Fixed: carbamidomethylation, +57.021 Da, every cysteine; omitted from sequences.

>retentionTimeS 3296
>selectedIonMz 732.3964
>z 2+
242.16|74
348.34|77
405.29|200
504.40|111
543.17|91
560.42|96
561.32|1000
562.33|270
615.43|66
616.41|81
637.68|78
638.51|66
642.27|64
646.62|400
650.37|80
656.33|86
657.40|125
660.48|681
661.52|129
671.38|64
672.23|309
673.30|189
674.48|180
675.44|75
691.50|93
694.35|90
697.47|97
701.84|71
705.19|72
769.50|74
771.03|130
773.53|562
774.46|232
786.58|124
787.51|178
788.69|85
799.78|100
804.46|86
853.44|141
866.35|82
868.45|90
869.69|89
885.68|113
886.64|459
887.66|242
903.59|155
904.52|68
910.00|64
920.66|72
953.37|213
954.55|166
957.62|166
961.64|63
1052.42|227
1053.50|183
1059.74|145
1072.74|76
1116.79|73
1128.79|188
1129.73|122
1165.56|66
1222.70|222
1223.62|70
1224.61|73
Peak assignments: {"348.34": "y4", "405.29": "y5 +G", "504.40": "y6 +V", "660.48": "y8 +VG", "773.53": "y9 +L", "886.64": "y10 +L", "957.62": "y11 +A", "1128.79": "y13 +GN", "646.62": "y14++ +Y", "691.50": "b7", "804.46": "b8 +L", "903.59": "b9 +V", "1059.74": "b11 +GV", "1116.79": "b12 +G", "560.42": "b6-H2O", "786.58": "b8-H2O", "787.51": "b8-NH3", "561.32": "y7 or b6-NH3", "661.52": "y8 isotope", "774.46": "y9 isotope", "788.69": "b8-NH3 isotope", "887.66": "y10 isotope", "904.52": "b9 isotope", "1129.73": "y13 isotope"}
Ranked matches:
1. TAYGNALLVGVGGSGK (very high, 99%)
Modifications: none; Formula: C64H106N18O21; Calculated monoisotopic mass: 1462.7780 Da; Share of listed intensity explained: 56%; Backbone bonds with an ion: 10 of 15; Protein match: Dynein axonemal heavy chain 8 (DNAH8, A0A8V0ZII5); Location: 3013-3028; Protein's organism: Gallus gallus; Residues the ladder does not order: T1-A2, G4-N5, G13-K16

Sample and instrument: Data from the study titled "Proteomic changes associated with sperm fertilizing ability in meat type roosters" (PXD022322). Derived from Gallus gallus. Recorded for this sample: material: spermatozoa. Enzymatic digestion was performed using trypsin. The data come from LTQ Orbitrap Velos. Expect fragment mass errors of up to 0.5 m/z.